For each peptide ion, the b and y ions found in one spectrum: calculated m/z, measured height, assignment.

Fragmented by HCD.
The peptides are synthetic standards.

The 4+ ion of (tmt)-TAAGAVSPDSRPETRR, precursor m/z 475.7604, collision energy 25
[175.12,80] (y1),
[216.64,90] (y3²⁺),
[371.86,350] (y9³⁺),
[400.87,509] (y10³⁺),
[402.26,40] (b2),
[433.90,90] (y11³⁺),
[451.25,160] (y7²⁺),
[457.58,20] (y12³⁺),
[473.29,70] (b3),
[476.58,170] (y13³⁺),
[508.77,50] (y8²⁺),
[530.31,320] (b4),
[557.29,999] (y9²⁺),
[600.81,979] (y10²⁺),
[601.35,989] (b5),
[650.34,210] (y11²⁺),
[685.86,20] (y12²⁺),
[700.42,250] (b6),
[714.37,20] (y13²⁺),
[734.88,50] (b13²⁺),
[787.45,80] (b7)

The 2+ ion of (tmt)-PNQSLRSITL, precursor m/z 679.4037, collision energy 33
[132.10,81] (y1),
[233.15,511] (y2),
[441.27,128] (b2),
[463.27,720] (b6²⁺),
[506.79,395] (b7²⁺),
[563.33,616] (b8²⁺),
[569.32,256] (b3),
[613.86,999] (b9²⁺),
[656.36,256] (b4),
[702.45,105] (y6),
[769.44,267] (b5),
[789.48,139] (y7),
[917.54,105] (y8),
[1031.58,128] (y9)

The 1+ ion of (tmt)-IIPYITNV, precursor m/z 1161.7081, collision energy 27
[333.18,20] (y3),
[343.25,240] (b1),
[446.26,20] (y4),
[456.34,999] (b2),
[553.39,30] (b3),
[706.38,350] (y6),
[716.45,200] (b4),
[819.46,130] (y7),
[829.54,370] (b5),
[930.59,130] (b6),
[1044.63,100] (b7)

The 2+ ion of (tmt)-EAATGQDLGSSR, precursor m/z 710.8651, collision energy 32
[175.12,166] (y1),
[359.21,139] (b1),
[406.20,55] (y4),
[430.25,111] (b2),
[501.29,166] (b3),
[519.29,860] (y5),
[602.33,111] (b4),
[787.41,83] (b6),
[819.40,83] (y8),
[902.44,999] (b7),
[920.44,111] (y9),
[991.48,166] (y10),
[1015.53,111] (b8),
[1062.52,278] (y11),
[1072.55,83] (b9),
[1159.58,83] (b10),
[1246.61,111] (b11)

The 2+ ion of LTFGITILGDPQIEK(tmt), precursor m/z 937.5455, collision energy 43
[215.14,370] (b2),
[376.28,729] (y1),
[419.23,220] (b4),
[505.32,539] (y2),
[532.31,20] (b5),
[618.40,320] (y3),
[633.36,20] (b6),
[728.43,30] (y11²⁺),
[746.44,70] (b7),
[843.51,999] (y5),
[958.54,30] (y6),
[1015.56,110] (y7),
[1128.65,50] (y8)

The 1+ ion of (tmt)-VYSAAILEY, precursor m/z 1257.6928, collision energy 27
[329.24,80] (b1),
[492.30,100] (b2),
[579.33,120] (b3),
[650.37,230] (b4),
[721.41,649] (b5),
[834.49,999] (b6),
[929.46,20] (y8),
[947.58,639] (b7),
[1076.62,679] (b8)